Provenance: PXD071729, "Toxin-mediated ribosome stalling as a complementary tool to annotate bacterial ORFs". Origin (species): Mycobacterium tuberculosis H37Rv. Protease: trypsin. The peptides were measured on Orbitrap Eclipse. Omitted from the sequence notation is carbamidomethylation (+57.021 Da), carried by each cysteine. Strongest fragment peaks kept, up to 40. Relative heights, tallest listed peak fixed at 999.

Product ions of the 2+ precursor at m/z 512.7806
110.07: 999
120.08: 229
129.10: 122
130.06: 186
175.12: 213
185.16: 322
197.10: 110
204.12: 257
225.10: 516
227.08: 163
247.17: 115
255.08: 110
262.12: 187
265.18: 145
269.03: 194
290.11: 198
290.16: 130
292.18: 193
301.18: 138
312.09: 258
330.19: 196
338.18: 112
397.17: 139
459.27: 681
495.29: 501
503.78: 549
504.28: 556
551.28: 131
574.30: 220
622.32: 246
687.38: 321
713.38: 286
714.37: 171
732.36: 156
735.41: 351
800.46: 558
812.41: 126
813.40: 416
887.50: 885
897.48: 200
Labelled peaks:
175.12  y1
459.27  y4
574.30  y5
687.38  y6
800.46  y7
887.50  y8
225.10  b2
338.18  b3
197.10  a2
503.78  precursor-H2O++
110.07  immonium H
504.28  precursor-H2O++ isotope
Plausible peptides:
#1 HSLIDGINR - very high
Modifications: none
Bonds covered: 6 of 8
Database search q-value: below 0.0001
From protein: Adenosylhomocysteinase (ahcY, P9WGV3)
Location: 259-267
Organism: Mycobacterium tuberculosis
Residues whose order the peaks leave open: G6-N8